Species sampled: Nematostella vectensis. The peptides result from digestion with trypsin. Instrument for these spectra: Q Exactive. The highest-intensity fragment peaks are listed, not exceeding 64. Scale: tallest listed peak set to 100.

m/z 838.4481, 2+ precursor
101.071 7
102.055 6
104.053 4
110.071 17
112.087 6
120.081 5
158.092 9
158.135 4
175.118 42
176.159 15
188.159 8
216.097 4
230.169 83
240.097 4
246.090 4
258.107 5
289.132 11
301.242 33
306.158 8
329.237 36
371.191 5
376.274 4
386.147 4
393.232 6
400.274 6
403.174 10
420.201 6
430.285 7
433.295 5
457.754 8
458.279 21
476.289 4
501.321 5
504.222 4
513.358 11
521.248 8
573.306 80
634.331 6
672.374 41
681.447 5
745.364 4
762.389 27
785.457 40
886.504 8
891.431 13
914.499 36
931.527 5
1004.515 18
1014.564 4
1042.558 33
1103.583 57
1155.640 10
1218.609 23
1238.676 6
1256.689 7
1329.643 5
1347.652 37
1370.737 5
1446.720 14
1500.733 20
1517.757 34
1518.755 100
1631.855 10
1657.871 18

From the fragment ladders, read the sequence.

The uncharged mass of the precursor at m/z 838.4481 (2+) is 1674.882 Da.

y-ion series, C-terminus onward, starting at 19.018 (water plus a proton):
y1 175.118: +156.100 = R
y2 306.158: +131.040 = M
y3 420.201: +114.043 = N
y4 521.248: +101.047 = T
y5 634.331: +113.083 = L/I
y6 762.389: +128.058 = Q
y7 891.431: +129.042 = E
y8 1004.515: +113.084 = L/I
y9 1103.583: +99.068 = V
y10 1218.609: +115.026 = D
y11 1347.652: +129.043 = E
Gap between the last y ion and the whole peptide (MH+): 328.24 = V with the terminal +229.16

b ions: N-terminus first, starting mass one proton (1.007):
b1 329.237: +328.230 = V with the terminal +229.16
b2 458.279: +129.042 = E
b3 573.306: +115.027 = D
b4 672.374: +99.068 = V
b5 785.457: +113.083 = L/I
b6 914.499: +129.042 = E
b7 1042.558: +128.059 = Q
b8 1155.640: +113.082 = L/I
b9 1256.689: +101.049 = T
b10 1370.737: +114.048 = N
Remainder from the last b ion to MH+ minus water: 287.14 = a gap that fits M + R, or T + W (order open)

The peptide in the match is (tmt)-VEDVLEQLTNMR, at 1674.881 Da by calculation. The masses do not tell L from I, so that choice is not read from the ladders.

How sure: secure
Assignments:
y1 175.118
y2 306.158
y3 420.201
y4 521.248
y5 634.331
y6 762.389
y7 891.431
y8 1004.515
y9 1103.583
y10 1218.609
y11 1347.652
b1 329.237
b2 458.279
b3 573.306
b4 672.374
b5 785.457
b6 914.499
b7 1042.558
b8 1155.640
b9 1256.689
b10 1370.737
y1-NH3 158.092
y2-NH3 289.132
y3-NH3 403.174
y4-NH3 504.222
y6-NH3 745.364
y11-H2O 1329.643
b9-H2O 1238.676
a1 301.242
a2 430.285
a6 886.504
a7 1014.564
int(TN) 216.097
int(EQ-H2O) 240.097
int(NM) 246.090
int(EQ) 258.107
int(LEQ) 371.191
Q immonium 101.071
E immonium 102.055
M immonium 104.053
R-NH3 immonium 112.087
intact tag 230.169